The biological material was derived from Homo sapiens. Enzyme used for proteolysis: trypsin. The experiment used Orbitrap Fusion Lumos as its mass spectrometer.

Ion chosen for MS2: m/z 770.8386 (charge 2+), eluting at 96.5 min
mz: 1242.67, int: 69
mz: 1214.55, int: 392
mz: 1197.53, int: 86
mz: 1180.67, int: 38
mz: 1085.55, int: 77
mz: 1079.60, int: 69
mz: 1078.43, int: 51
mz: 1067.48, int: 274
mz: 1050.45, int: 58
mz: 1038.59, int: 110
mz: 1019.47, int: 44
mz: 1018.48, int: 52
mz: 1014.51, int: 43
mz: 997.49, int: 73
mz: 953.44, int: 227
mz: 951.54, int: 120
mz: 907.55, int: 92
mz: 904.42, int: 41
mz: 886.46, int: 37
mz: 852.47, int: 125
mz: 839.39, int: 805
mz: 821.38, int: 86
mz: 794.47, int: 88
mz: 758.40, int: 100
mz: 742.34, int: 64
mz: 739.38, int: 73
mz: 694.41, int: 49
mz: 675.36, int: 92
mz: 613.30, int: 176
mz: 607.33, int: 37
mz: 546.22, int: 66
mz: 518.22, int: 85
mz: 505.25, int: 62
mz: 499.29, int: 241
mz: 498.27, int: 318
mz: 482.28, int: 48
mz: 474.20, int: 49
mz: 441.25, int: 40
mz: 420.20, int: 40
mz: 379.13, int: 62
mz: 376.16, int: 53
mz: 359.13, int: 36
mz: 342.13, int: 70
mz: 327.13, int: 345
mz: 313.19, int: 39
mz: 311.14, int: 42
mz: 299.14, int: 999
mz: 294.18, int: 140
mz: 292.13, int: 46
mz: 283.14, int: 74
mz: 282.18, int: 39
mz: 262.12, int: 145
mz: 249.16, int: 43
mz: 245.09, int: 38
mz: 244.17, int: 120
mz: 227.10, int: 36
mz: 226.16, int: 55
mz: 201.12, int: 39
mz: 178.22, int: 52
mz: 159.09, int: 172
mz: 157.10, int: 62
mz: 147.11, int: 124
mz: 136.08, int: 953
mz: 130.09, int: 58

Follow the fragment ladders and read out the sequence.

The precursor's neutral mass is 1539.663 Da, given m/z 770.8386 and charge 2+.

The y series is read from the C-terminus and starts from water plus a proton (19.018):
y1 147.11: +128.09 = K
y2 294.18: +147.07 = F
y3 441.25: +147.07 = F
y4 498.27: +57.02 = G
y5 613.30: +115.03 = D
y6 742.34: +129.04 = E
y7 839.39: +97.05 = P
y8 953.44: +114.05 = N
y9 1067.48: +114.04 = N
y10 1214.55: +147.07 = F
Whole peptide (MH+) minus the last y ion: 326.12 = possibly Y + Y

Series: b; read from: N-terminus; start: a proton (1.007):
b2 327.13: +326.12 = possibly Y + Y
b3 474.20: +147.07 = F

Putting the steps together: {326.12}FNNPEDGFFK. This is not a full sequence.

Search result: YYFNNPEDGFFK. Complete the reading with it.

- YY: calculated 326.127, observed 326.12
Whole peptide: calculated 1539.667 Da, measured 1539.663.

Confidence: 99%
Peak assignments: y1+ +K at 147.11, y2+ +F at 294.18, y3+ +F at 441.25, y4+ +G at 498.27, y5+ +D at 613.30, y6+ +E at 742.34, y7+ +P at 839.39, y7++ at 420.20, y8+ +N at 953.44, y9+ +N at 1067.48, y10+ +F at 1214.55, b2+ +YY at 327.13, b3+ +F at 474.20, y1-NH3+ at 130.09, y7-H2O+ at 821.38, y9-NH3+ at 1050.45, y10-NH3+ at 1197.53, a2+ at 299.14, int(PE) at 227.10, int(FN) at 262.12, int(YF-CO) at 283.14, int(YF) at 311.14, int(PED) at 342.13, int(FNN) at 376.16, int(PEDGF) at 546.22, immonium Y at 136.08
Probable co-eluting peptide: SPKPLLTGLMWAQQGTTPGTPK (3+), giving y2+ at 244.17, b3+ at 313.19, y5+ at 499.29, y8+ at 758.40, b8+ at 794.47, y9+ at 886.46, b10+ at 1038.59, y11+ at 1085.55